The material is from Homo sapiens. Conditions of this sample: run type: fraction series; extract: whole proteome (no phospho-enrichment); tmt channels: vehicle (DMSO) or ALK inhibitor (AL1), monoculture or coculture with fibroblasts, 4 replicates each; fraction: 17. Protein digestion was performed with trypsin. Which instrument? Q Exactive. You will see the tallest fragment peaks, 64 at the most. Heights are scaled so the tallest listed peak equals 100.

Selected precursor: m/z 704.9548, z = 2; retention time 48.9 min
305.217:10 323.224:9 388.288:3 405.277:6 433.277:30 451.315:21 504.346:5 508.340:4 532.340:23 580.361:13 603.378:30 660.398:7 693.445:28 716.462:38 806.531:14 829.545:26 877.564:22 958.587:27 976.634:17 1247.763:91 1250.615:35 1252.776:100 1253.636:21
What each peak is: b4 = 716.462, b3 = 603.378, y3 = 693.445, b6 = 958.587, b5 = 829.545, b2 = 532.340, y5 = 877.564, y1 = 451.315, y6 = 976.634, y4 = 806.531, y2 = 580.361, a1 = 405.277, a2 = 504.346
Ranking:
1) [+304.2071]-QVAIIEK[+304.2071] (firm)
PTMs: a TMTpro tag on the N-terminus and a TMTpro tag on K7
Monoisotopic mass: 1407.8946 Da
Precursor mass error: +0.3 ppm
Share of listed intensity explained: 47%
Backbone bonds with an ion: 6 of 6
Observed mass: 1407.895 Da
Order not fixed by the main ion series: none